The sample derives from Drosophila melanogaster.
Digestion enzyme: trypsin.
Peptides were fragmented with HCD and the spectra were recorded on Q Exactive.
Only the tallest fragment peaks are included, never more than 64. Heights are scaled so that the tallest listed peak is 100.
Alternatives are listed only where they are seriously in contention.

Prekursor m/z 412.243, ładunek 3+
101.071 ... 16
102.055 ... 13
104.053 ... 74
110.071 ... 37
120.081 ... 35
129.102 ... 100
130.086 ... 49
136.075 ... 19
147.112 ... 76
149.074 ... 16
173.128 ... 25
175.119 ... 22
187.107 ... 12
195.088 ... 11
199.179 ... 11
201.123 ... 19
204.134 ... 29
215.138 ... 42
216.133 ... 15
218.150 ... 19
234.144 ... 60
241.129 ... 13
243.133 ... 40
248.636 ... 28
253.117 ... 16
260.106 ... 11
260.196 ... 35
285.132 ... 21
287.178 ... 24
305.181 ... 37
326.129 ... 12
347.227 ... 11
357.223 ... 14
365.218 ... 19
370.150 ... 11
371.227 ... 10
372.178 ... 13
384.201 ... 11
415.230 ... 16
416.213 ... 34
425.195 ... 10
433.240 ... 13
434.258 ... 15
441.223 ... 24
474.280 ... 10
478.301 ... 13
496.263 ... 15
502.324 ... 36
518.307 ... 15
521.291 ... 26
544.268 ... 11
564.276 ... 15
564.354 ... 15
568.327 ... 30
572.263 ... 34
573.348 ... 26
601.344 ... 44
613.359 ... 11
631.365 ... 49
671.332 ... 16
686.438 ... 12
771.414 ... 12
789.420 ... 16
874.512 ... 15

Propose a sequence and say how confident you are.
#1 VTRPFLSSISK [almost certain, 99%]

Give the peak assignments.
Imm-F 120.081, y1-H2O 129.102, y1-NH3 130.086, y1 147.112, a2 173.128, b2 201.123, y2-H2O 216.133, y2 234.144, y3 347.227, b3 357.223, y4 434.258, y5 521.291, y10²⁺ 568.327, a5 573.348, b5 601.344

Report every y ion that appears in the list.
y1, y2, y3, y4, y5 and y10.